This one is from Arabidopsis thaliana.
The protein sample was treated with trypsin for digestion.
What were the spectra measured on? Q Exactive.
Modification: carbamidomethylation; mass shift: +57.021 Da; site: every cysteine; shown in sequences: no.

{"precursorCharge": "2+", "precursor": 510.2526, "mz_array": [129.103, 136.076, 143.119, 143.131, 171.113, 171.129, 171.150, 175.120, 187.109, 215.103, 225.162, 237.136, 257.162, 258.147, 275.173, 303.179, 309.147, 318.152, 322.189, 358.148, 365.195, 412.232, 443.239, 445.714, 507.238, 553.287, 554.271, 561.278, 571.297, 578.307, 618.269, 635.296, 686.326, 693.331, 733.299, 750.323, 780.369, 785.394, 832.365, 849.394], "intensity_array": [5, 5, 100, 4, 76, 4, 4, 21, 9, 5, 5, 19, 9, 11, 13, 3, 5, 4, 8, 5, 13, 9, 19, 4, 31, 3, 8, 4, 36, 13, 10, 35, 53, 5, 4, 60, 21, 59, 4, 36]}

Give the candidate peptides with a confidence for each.
AVVDQGM[Oxidation]QR
ID confidence: secure
Other possibilities: n/a

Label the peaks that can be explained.
175.120 y1
303.179 y2
507.238 y4
635.296 y5
318.152 y5++
750.323 y6
849.394 y7
171.113 b2
443.239 y4-CH4SO
571.297 y5-CH4SO
618.269 y5-NH3
686.326 y6-CH4SO
733.299 y6-NH3
785.394 y7-CH4SO
832.365 y7-NH3
143.119 a2
187.109 int VD-CO
215.103 int VD

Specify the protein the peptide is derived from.
Small ribosomal subunit protein uS11c (rps11, P56802), residues 82 to 90.

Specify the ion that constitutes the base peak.
It is a2 at m/z 143.119: the first 2 residues (AV), charge 1+, minus CO.